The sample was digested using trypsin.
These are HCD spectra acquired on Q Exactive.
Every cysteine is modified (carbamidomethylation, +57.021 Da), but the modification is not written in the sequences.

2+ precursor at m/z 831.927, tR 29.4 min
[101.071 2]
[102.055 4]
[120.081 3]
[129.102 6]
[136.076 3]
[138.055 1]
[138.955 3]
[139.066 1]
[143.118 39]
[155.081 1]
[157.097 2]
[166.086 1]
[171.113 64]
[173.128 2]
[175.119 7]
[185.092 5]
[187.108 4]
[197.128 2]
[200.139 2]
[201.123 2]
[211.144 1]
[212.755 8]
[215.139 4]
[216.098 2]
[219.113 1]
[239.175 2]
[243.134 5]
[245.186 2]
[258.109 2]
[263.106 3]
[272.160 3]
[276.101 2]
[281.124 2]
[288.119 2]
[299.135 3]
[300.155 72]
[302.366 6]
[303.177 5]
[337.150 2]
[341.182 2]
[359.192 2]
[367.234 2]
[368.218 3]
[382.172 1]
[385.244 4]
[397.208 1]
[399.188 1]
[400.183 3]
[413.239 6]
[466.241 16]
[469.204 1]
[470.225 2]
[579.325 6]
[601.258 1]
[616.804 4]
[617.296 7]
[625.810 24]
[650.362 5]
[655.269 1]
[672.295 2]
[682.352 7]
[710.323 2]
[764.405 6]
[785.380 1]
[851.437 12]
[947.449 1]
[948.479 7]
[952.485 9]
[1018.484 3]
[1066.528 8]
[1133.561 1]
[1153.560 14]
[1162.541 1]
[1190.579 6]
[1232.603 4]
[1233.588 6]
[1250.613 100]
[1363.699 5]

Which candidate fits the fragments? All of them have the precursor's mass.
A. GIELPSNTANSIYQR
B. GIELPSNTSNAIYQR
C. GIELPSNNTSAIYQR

Choice B, GIELPSNTSNAIYQR. The number of matched b and y ions is 15 for A, 17 for B and 15 for C.

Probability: 99%
Interpreted peaks:
- 175.119: y1
- 303.177: y2
- 466.241: y3
- 579.325: y4
- 650.362: y5
- 764.405: y6
- 851.437: y7
- 952.485: y8
- 1066.528: y9
- 1153.560: y10
- 1250.613: y11
- 625.810: y11 2+
- 1363.699: y12
- 682.352: y12 2+
- 171.113: b2
- 300.155: b3
- 413.239: b4
- 1232.603: y11-H2O
- 1233.588: y11-NH3
- 616.804: y11-H2O 2+
- 617.296: y11-NH3 2+
- 143.118: a2
- 272.160: a3
- 385.244: a4
- 157.097: PS-CO internal
- 185.092: PS internal
- 211.144: LP internal
- 215.139: IE-CO internal
- 216.098: NT internal
- 243.134: IE internal
- 281.124: PSN-H2O internal
- 299.135: PSN internal
- 400.183: PSNT internal
- 601.258: PSNTSN internal
- 101.071: Q immonium
- 102.055: E immonium
- 136.076: Y immonium